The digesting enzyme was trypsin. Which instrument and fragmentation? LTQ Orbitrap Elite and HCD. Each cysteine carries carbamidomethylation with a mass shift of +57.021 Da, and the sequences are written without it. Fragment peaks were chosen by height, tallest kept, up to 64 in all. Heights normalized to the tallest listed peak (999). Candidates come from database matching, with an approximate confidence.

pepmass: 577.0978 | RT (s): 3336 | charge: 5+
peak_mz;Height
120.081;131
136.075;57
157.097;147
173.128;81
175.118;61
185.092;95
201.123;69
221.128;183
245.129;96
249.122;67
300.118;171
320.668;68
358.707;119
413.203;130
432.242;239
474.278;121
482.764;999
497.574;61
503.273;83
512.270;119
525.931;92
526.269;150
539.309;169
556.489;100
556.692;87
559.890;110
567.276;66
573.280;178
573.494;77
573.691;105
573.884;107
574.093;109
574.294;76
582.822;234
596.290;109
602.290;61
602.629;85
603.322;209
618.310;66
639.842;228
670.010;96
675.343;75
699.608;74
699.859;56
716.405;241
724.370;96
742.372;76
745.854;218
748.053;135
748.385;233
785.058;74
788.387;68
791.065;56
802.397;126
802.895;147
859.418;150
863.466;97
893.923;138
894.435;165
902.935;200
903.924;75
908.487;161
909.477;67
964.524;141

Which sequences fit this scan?
#1 SPDIVQAYDHHLGGINSITFLENGKR 0.99

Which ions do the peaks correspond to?
y1 = 175.118, y4 = 474.278, y5 = 603.322, y6 = 716.405, y6++ = 358.707, y7 = 863.466, y7++ = 432.242, y8 = 964.524, y8++ = 482.764, y9++ = 539.309, y10++ = 582.822, y11++ = 639.842, y18+++ = 670.010, y19+++ = 724.370, y20+++ = 748.053, b2 = 185.092, b3 = 300.118, b4 = 413.203, b5 = 512.270, b14++ = 745.854, b14+++ = 497.574, b15++ = 802.397, b16++ = 859.418, b16+++ = 573.280, b17++ = 902.935, b17+++ = 602.290, b17-H2O++ = 893.923, a2 = 157.097, parent-H2O^5 = 573.494, parent-NH3^5 = 573.691, int. SI-CO = 173.128, int. SI = 201.123, int. TF-CO = 221.128, int. TF = 249.122, F immonium = 120.081, Y immonium = 136.075, b17+++ 13C = 602.629, y20+++ 13C = 748.385, b15++ 13C = 802.895

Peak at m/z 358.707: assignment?
For m/z 358.707, the assignment is y6++: the last 6 residues (LENGKR), charge 2+.

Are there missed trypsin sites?
The enzyme failed to cut after K25, giving a count of 1.

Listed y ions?
y1, y4, y5, y6, y7, y8, y9, y10, y11, y18, y19 and y20.